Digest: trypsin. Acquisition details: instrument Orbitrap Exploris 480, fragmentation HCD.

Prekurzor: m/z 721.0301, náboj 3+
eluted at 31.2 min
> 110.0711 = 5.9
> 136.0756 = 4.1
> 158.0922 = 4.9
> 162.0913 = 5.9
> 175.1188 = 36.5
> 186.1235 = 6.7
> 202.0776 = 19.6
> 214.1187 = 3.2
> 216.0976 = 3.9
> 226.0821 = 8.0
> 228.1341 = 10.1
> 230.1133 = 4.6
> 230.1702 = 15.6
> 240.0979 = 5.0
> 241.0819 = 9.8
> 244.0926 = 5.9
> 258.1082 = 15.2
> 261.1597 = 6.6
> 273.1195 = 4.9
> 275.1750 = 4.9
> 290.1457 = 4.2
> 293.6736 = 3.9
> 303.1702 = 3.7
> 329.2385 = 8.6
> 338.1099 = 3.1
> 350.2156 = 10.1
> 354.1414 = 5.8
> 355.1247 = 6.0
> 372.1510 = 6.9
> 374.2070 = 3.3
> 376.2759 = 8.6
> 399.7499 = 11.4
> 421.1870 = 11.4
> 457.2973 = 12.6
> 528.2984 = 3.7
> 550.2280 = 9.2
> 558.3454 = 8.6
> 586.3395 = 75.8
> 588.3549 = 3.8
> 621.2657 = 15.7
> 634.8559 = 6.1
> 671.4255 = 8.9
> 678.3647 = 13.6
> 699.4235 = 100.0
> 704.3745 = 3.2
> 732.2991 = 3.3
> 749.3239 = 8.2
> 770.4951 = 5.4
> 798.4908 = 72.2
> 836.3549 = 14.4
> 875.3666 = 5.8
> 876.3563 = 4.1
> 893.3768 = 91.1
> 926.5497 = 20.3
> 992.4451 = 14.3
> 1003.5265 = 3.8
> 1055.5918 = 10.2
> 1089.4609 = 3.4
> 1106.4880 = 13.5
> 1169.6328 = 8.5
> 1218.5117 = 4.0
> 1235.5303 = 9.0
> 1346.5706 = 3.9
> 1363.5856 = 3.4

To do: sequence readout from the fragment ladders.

Charge 3+ and m/z 721.0301 put the neutral mass of the precursor at 2160.068 Da.

Stepping through the y ions from the C-terminus, beginning from water plus a proton (19.018):
y1 175.1188: +156.1010 = R
y2 290.1457: +115.0269 = D
y3 421.1870: +131.0413 = M
y4 550.2280: +129.0410 = E
y5 621.2657: +71.0377 = A
y6 749.3239: +128.0582 = Q
y7 836.3549: +87.0310 = S
y8 893.3768: +57.0219 = G
y9 992.4451: +99.0683 = V
y10 1106.4880: +114.0429 = N
y11 1235.5303: +129.0423 = E
y12 1363.5856: +128.0553 = Q
Last y ion to whole peptide (MH+): 797.49 = residues not identified by this step

b-ion series, N-terminus onward, starting at 1.007 (a proton):
b1 329.2385: +328.2312 = V with the terminal +229.16
b2 457.2973: +128.0588 = Q
b3 586.3395: +129.0422 = E
b4 699.4235: +113.0840 = L/I
b5 798.4908: +99.0673 = V
b6 926.5497: +128.0589 = Q
b7 1055.5918: +129.0421 = E
b8 1169.6328: +114.0410 = N

The peptide that matches is (+229.16)-VQELVQENVGSQAEMDR, with a calculated mass of 2160.068 Da. Caveat: nothing in these steps tells L from I.

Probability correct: 99%
Peak assignments:
m/z 158.0922: y1-NH3
m/z 175.1188: y1
m/z 186.1235: internal NV-CO
m/z 214.1187: internal NV
m/z 216.0976: internal SQ
m/z 226.0821: internal EN-H2O
m/z 228.1341: internal VQ
m/z 230.1133: internal QE-CO
m/z 230.1702: tag ion
m/z 240.0979: internal QE-H2O
m/z 244.0926: internal EN
m/z 258.1082: internal QE
m/z 273.1195: y2-NH3
m/z 290.1457: y2
m/z 329.2385: b1
m/z 354.1414: internal QEN-H2O
m/z 372.1510: internal QEN
m/z 421.1870: y3
m/z 457.2973: b2
m/z 550.2280: y4
m/z 558.3454: a3
m/z 586.3395: b3
m/z 621.2657: y5
m/z 671.4255: a4
m/z 699.4235: b4
m/z 732.2991: y6-NH3
m/z 749.3239: y6
m/z 770.4951: a5
m/z 798.4908: b5
m/z 836.3549: y7
m/z 875.3666: y8-H2O
m/z 876.3563: y8-NH3
m/z 893.3768: y8
m/z 926.5497: b6
m/z 992.4451: y9
m/z 1055.5918: b7
m/z 1089.4609: y10-NH3
m/z 1106.4880: y10
m/z 1169.6328: b8
m/z 1218.5117: y11-NH3
m/z 1235.5303: y11
m/z 1346.5706: y12-NH3
m/z 1363.5856: y12